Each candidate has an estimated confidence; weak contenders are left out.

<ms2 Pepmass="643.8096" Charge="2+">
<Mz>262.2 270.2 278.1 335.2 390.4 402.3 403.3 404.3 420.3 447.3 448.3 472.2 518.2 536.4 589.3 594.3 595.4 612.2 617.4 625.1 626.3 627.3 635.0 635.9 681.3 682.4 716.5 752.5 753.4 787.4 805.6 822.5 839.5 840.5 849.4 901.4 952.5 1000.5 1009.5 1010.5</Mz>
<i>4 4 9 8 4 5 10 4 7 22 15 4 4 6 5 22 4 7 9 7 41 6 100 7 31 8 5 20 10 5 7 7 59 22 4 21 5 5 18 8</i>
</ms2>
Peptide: YNGLSASFGQSR [0.99]
PTMs: none
Bond coverage: 9 of 11
Neutral mass: 1285.605 Da
Order not fixed by the main ion series: Y1-N2, S11-R12
Assignments: 262.2 [y2], 390.4 [y3], 447.3 [y4], 594.3 [y5], 681.3 [y6], 752.5 [y7], 839.5 [y8], 952.5 [y9], 1009.5 [y10], 278.1 [b2], 335.2 [b3], 448.3 [b4], 840.5 [b8], 518.2 [b5-NH3], 589.3 [b6-NH3], 635.0 [precursor-H2O²⁺], 595.4 [y5 isotope], 682.4 [y6 isotope], 753.4 [y7 isotope], 1010.5 [y10 isotope]

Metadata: Species in the dataset: Bathymodiolus thermophilus and Bathymodiolus azoricus. Recorded for this sample: material: gill tissue. Proteins were subjected to digestion with trypsin. The fragment scans are low resolution (about ±0.5 m/z).